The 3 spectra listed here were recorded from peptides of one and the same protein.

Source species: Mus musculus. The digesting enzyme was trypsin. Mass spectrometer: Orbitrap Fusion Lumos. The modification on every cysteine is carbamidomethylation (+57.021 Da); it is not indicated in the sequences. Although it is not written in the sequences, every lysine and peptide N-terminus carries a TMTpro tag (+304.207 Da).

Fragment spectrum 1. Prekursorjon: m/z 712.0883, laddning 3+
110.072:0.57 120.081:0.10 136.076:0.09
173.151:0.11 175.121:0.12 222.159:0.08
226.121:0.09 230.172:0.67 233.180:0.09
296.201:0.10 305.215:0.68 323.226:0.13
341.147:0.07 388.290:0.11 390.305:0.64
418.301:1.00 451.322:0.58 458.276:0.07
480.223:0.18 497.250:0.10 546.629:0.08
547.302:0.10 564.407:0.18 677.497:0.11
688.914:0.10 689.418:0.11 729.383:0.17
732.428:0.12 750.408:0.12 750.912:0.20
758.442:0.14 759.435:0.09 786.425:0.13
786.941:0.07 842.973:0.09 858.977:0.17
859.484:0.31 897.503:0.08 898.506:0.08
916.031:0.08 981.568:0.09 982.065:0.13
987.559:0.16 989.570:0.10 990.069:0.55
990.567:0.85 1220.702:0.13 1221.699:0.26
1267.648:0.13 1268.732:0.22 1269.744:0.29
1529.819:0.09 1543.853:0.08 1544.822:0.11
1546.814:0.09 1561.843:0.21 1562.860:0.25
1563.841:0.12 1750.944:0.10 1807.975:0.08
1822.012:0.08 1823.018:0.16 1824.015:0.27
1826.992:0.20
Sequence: IPQDRPTSEELLK
Posterior probability: 99%
Peak identities: y_1 = 451.322; y_2 = 564.407; y_3 = 677.497; y_8 = 1220.702; y_9^2 = 688.914; y_12^2 = 858.977; b_1 = 418.301; b_4 = 758.442; b_10^2 = 729.383; b_5-NH3 = 897.503; a_1 = 390.305; int(PQD) = 341.147; int(PQDR) = 497.250; cleaved tag = 305.215; y_9^2 isotope = 689.418; y_12^2 isotope = 859.484; b_5-NH3 isotope = 898.506

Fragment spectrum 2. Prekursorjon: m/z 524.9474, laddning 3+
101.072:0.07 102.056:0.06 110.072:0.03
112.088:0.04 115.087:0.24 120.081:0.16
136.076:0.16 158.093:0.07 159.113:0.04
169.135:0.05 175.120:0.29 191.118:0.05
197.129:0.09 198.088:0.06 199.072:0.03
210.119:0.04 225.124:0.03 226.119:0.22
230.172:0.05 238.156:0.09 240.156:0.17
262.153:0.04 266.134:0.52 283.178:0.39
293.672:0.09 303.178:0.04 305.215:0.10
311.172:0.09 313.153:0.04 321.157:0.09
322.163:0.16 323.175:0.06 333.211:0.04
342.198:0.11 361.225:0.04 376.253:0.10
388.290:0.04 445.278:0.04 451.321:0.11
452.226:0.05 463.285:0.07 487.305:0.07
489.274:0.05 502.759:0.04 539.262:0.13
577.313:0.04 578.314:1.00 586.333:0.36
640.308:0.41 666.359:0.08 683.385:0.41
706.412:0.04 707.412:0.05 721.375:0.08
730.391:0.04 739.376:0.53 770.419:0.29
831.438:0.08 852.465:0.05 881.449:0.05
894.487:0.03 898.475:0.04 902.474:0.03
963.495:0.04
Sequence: ASDPQSPPQVSR
Posterior probability: 90%
Peak identities: y_1 = 175.120; y_2 = 262.153; y_3 = 361.225; y_5 = 586.333; y_5^2 = 293.672; y_6 = 683.385; y_6^2 = 342.198; y_7 = 770.419; y_8 = 898.475; b_1 = 376.253; b_2 = 463.285; b_3 = 578.314; y_1-NH3 = 158.093; y_6-NH3 = 666.359; y_8-NH3 = 881.449; b_2-H2O = 445.278; int(PQS) = 313.153; int(PPQ) = 323.175; imm Q = 101.072; imm R-NH3 = 112.088; cleaved tag = 305.215

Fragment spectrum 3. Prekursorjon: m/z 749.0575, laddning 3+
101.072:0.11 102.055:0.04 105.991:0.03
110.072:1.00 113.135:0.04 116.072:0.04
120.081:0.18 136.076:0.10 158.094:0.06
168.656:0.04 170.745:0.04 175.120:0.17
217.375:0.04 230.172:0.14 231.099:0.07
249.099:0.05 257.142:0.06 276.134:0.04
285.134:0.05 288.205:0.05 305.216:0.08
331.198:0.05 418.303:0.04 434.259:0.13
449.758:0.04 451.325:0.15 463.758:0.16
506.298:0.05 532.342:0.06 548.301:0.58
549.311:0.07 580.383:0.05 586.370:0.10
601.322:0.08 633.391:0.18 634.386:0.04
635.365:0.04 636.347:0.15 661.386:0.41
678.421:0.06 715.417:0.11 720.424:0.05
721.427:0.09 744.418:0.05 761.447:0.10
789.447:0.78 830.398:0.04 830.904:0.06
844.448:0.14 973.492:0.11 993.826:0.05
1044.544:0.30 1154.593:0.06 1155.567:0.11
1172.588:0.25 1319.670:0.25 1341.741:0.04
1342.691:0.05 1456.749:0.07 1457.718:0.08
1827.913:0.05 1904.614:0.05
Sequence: ENIQHFQAEEEANLLR
Posterior probability: 99%
Peak identities: y_1 = 175.120; y_2 = 288.205; y_5 = 586.370; y_6 = 715.417; y_7 = 844.448; y_8 = 973.492; y_9 = 1044.544; y_10 = 1172.588; y_11 = 1319.670; b_1 = 434.259; b_2 = 548.301; b_3 = 661.386; b_4 = 789.447; b_5^2 = 463.758; b_7^2 = 601.322; b_11^2 = 830.398; y_1-NH3 = 158.094; y_10-H2O = 1154.593; y_10-NH3 = 1155.567; a_3 = 633.391; a_4 = 761.447; int(HF-CO) = 257.142; int(FQ) = 276.134; int(HF) = 285.134; imm Q = 101.072; imm E = 102.055; imm H = 110.072; imm F = 120.081; cleaved tag = 305.216; b_11^2 isotope = 830.904

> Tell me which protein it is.
Serine/threonine-protein kinase TAO1 (Taok1, Q5F2E8).

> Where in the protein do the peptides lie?
IPQDRPTSEELLK (265-277), ASDPQSPPQVSR (416-427), ENIQHFQAEEEANLLR (590-605).

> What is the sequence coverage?
That is 41 of 1001 residues, so 4%.